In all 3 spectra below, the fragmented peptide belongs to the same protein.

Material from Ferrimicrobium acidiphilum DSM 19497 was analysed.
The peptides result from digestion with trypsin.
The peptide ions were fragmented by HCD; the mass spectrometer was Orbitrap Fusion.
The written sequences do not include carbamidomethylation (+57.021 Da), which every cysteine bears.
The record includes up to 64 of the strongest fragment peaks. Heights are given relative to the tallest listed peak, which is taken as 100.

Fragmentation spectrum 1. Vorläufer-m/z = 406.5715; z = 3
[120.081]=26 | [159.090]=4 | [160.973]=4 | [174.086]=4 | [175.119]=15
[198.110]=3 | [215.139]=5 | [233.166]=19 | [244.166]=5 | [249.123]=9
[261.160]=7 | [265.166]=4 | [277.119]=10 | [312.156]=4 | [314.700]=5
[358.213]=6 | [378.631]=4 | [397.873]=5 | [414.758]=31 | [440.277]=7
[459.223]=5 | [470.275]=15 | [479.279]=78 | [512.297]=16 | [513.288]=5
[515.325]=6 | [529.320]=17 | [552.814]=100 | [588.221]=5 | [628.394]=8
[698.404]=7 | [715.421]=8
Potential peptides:
1. IFELSVPTRR (0.99)
Assignments:
[120.081]=26 "imm F" | [159.090]=4 "unknown" | [160.973]=4 "unknown" | [174.086]=4 "unknown" | [175.119]=15 "y1"
[198.110]=3 "unknown" | [215.139]=5 "unknown" | [233.166]=19 "a2" | [244.166]=5 "unknown" | [249.123]=9 "FE-CO internal"
[261.160]=7 "b2" | [265.166]=4 "y4^2" | [277.119]=10 "FE internal" | [312.156]=4 "unknown" | [314.700]=5 "y5^2"
[358.213]=6 "y6^2" | [378.631]=4 "unknown" | [397.873]=5 "unknown" | [414.758]=31 "y7^2" | [440.277]=7 "unknown"
[459.223]=5 "unknown" | [470.275]=15 "y8-H2O^2" | [479.279]=78 "y8^2" | [512.297]=16 "y4-NH3" | [513.288]=5 "b9-H2O^2"
[515.325]=6 "unknown" | [529.320]=17 "y4" | [552.814]=100 "y9^2" | [588.221]=5 "unknown" | [628.394]=8 "y5"
[698.404]=7 "y6-NH3" | [715.421]=8 "y6"

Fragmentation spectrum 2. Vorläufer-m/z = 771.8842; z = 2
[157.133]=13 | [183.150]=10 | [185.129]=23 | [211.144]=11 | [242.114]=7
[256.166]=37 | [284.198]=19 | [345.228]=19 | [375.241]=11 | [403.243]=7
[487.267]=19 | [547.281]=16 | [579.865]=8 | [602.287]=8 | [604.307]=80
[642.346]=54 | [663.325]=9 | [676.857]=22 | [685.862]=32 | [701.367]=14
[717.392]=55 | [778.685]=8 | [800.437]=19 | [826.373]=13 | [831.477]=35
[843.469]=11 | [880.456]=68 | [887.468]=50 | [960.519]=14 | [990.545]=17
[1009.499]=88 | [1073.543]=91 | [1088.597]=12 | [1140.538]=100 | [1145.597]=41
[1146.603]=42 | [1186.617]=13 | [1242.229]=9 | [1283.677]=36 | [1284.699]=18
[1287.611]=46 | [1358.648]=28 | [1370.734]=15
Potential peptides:
1. ALAFMQ(deam)YLGSDGLR (0.99)
Assignments:
[157.133]=13 "a2" | [183.150]=10 "unknown" | [185.129]=23 "b2" | [211.144]=11 "unknown" | [242.114]=7 "unknown"
[256.166]=37 "b3" | [284.198]=19 "unknown" | [345.228]=19 "y3" | [375.241]=11 "unknown" | [403.243]=7 "unknown"
[487.267]=19 "unknown" | [547.281]=16 "y5" | [579.865]=8 "unknown" | [602.287]=8 "unknown" | [604.307]=80 "y6"
[642.346]=54 "unknown" | [663.325]=9 "b6" | [676.857]=22 "unknown" | [685.862]=32 "unknown" | [701.367]=14 "unknown"
[717.392]=55 "y7" | [778.685]=8 "unknown" | [800.437]=19 "unknown" | [826.373]=13 "unknown" | [831.477]=35 "unknown"
[843.469]=11 "unknown" | [880.456]=68 "y8" | [887.468]=50 "unknown" | [960.519]=14 "unknown" | [990.545]=17 "unknown"
[1009.499]=88 "y9" | [1073.543]=91 "unknown" | [1088.597]=12 "unknown" | [1140.538]=100 "y10" | [1145.597]=41 "unknown"
[1146.603]=42 "unknown" | [1186.617]=13 "unknown" | [1242.229]=9 "unknown" | [1283.677]=36 "unknown" | [1284.699]=18 "unknown"
[1287.611]=46 "y11" | [1358.648]=28 "y12" | [1370.734]=15 "unknown"

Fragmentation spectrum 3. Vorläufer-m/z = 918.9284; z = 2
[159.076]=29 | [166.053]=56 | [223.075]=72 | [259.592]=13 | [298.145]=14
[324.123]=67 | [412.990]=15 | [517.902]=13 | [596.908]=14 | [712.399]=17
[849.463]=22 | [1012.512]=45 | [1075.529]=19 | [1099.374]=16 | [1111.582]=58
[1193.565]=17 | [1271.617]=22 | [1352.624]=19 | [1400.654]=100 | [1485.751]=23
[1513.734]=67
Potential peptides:
1. LLNELEHYVCEITGM(ox) (0.99)
Assignments:
[159.076]=29 "y2-CH4SO" | [166.053]=56 "y1" | [223.075]=72 "y2" | [259.592]=13 "unknown" | [298.145]=14 "unknown"
[324.123]=67 "y3" | [412.990]=15 "unknown" | [517.902]=13 "unknown" | [596.908]=14 "unknown" | [712.399]=17 "unknown"
[849.463]=22 "unknown" | [1012.512]=45 "b8" | [1075.529]=19 "unknown" | [1099.374]=16 "unknown" | [1111.582]=58 "b9"
[1193.565]=17 "unknown" | [1271.617]=22 "b10" | [1352.624]=19 "unknown" | [1400.654]=100 "b11" | [1485.751]=23 "a12"
[1513.734]=67 "b12"

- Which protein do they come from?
  glycine dehydrogenase (aminomethyl-transferring) (gcvPB, A0A0D8FXH1).

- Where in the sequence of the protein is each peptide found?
  IFELSVPTRR (27-36), LLNELEHYVCEITGM (132-146), ALAFMQYLGSDGLR (353-366).

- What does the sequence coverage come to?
  Together they cover 39 out of 504 residues (8%).